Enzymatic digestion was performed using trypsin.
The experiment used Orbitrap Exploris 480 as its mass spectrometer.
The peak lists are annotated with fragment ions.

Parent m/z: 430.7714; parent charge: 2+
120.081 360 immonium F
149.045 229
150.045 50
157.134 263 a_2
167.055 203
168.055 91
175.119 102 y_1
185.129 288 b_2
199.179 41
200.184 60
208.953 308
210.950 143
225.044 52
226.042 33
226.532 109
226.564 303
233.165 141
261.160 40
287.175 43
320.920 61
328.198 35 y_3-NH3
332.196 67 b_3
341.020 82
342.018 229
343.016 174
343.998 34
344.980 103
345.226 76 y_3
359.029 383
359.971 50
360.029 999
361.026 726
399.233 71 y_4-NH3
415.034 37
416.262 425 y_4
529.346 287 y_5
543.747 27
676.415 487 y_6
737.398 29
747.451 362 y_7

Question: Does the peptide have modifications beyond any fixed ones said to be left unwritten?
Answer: None to report.

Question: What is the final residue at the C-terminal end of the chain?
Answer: R = arginine.

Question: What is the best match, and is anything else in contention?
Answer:
- IAFIAGLR - 0.99

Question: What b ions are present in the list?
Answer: b2 and b3.

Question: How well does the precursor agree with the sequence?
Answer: Theoretical m/z = 430.7713, thus error = +0.3 ppm.

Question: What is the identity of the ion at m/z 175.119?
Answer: The ion at m/z 175.119 is y_1, corresponding to the last residue (R), charge 1+.